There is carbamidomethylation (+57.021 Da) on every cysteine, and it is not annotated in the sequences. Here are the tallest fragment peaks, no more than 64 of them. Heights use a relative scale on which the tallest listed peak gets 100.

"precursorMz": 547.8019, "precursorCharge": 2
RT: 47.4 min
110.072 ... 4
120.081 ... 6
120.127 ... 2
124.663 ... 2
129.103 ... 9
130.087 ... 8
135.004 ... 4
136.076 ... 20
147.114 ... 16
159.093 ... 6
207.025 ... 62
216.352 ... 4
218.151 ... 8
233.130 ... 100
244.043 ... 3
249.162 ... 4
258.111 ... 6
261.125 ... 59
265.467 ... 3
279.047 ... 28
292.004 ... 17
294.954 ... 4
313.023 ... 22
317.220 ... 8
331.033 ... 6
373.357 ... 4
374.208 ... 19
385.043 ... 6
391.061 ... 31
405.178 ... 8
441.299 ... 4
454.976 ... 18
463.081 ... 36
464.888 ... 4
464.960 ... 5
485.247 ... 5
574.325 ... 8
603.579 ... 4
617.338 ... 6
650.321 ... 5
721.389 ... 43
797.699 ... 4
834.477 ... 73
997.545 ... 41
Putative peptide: PYLFEQVAK
Confidence: 99%
Elemental formula: C53H79N11O14; Error: +7.7 ppm; Intensity explained: 59%; Cleavages seen: 8 of 8; Taxon: Homo sapiens
Assignments: [(147.11, "y1"), (218.15, "y2"), (317.22, "y3"), (574.33, "y5"), (721.39, "y6"), (834.48, "y7"), (997.55, "y8"), (261.13, "b2"), (374.21, "b3"), (650.32, "b5"), (129.10, "y1-18"), (130.09, "y1-17"), (233.13, "a2"), (258.11, "int EQ"), (405.18, "int FEQ"), (120.08, "F immonium"), (136.08, "Y immonium")]

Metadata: Sample species: Homo sapiens. The protease used was trypsin. MS2 fragmentation method: HCD.